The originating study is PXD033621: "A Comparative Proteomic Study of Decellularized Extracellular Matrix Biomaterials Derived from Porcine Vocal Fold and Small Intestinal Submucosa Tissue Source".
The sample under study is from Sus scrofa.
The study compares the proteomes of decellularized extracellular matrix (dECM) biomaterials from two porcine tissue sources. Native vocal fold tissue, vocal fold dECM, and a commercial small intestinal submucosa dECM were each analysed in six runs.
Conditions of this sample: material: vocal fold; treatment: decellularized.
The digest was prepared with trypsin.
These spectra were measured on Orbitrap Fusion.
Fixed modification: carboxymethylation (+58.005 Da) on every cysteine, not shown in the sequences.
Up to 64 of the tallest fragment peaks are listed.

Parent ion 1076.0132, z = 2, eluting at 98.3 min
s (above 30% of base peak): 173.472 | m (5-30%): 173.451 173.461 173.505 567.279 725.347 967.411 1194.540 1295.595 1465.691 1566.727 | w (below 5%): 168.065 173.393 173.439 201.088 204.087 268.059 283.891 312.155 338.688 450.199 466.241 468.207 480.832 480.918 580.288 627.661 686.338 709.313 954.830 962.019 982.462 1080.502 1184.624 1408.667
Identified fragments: 466.241 = y3 | 580.288 = y4 | 709.313 = y5 | 967.411 = y7 | 1080.502 = y8 | 1194.540 = y9 | 1295.595 = y10 | 1408.667 = y11 | 1465.691 = y12 | 1566.727 = y13 | 312.155 = b3 | 686.338 = b7 | 1184.624 = b12 | 468.207 = b5-H2O | 567.279 = b6-H2O | 725.347 = b8-H2O
Assignment: (-17.03)-QLSSSVTGLTNIEEENYQR, probability 99%
Modified residues: cyclisation to pyroglutamate on the N-terminus; Theoretical neutral mass: 2150.0128 Da; Precursor mass error: -0.4 ppm; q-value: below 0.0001